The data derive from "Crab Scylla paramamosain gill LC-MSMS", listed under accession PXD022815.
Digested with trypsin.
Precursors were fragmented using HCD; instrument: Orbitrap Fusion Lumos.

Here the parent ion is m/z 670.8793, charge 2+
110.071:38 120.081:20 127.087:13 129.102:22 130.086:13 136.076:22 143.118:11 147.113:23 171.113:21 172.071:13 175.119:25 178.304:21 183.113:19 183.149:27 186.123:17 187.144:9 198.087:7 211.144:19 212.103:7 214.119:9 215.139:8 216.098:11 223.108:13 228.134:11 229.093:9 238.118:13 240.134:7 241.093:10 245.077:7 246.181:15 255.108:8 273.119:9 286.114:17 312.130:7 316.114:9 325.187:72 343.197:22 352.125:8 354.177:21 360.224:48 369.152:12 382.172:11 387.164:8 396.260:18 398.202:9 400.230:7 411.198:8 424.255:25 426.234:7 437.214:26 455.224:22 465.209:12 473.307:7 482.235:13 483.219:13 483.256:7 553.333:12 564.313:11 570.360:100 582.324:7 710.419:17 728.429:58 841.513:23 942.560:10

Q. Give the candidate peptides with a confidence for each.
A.
1. IGGGNTLGTPINVK (0.99)

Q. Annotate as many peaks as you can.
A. {"y1": 147.113, "y2": 246.181, "y3": 360.224, "y4": 473.307, "y5": 570.360, "y7": 728.429, "y8": 841.513, "y9": 942.560, "b2": 171.113, "b3": 228.134, "y1-H2O": 129.102, "y1-NH3": 130.086, "y3-NH3": 343.197, "y5-NH3": 553.333, "y7-H2O": 710.419, "b5-NH3": 382.172, "b6-H2O": 482.235, "b6-NH3": 483.219, "a2": 143.118, "internal-GGG": 172.071, "internal-GGN": 229.093, "internal-GNT-H2O": 255.108, "internal-GNT": 273.119, "internal-GGGN": 286.114, "internal-PIN": 325.187, "internal-PINV": 424.255, "internal-TPIN": 426.234}